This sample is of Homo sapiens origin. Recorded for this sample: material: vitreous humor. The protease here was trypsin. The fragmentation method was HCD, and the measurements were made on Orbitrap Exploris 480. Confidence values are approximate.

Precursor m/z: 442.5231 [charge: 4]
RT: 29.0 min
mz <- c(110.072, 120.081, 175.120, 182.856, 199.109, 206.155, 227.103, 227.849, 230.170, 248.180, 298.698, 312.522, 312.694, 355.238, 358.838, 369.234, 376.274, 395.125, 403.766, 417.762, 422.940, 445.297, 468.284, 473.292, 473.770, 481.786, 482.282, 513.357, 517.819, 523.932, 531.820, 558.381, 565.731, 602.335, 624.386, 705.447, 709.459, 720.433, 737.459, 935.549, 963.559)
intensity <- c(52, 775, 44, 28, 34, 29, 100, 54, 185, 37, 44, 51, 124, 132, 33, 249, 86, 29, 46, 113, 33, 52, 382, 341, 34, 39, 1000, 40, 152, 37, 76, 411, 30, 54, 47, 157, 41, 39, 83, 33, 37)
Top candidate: (tmt)-RTHLPEVFLS(-h2o)K(tmt), probability 0.90
Modifications: a TMT 6/10/11-plex tag on the N-terminus, dehydration on S10 and a TMT 6/10/11-plex tag on K11 | Elemental formula: C77[13C]8H137N19[15N]2O19 | Monoisotopic mass: 1766.0609 Da | Precursor mass error: +1.4 ppm | Bond coverage: 8 of 10 | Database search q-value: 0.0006 | Observed mass: 1766.063 Da | Order taken from the database: R1-H3
Peak identities: {"imm H": 110.072, "imm F": 120.081, "internal PE-CO": 199.109, "internal PE": 227.103, "tag ion": 230.170, "b3 2+": 312.694, "b4 2+": 369.234, "y1": 376.274, "b5 2+": 417.762, "y2": 445.297, "b6-NH3 2+": 473.770, "b6 2+": 482.282, "b7 2+": 531.820, "y3": 558.381, "b3": 624.386, "y4": 705.447, "b4-NH3": 720.433, "b4": 737.459, "b6": 963.559}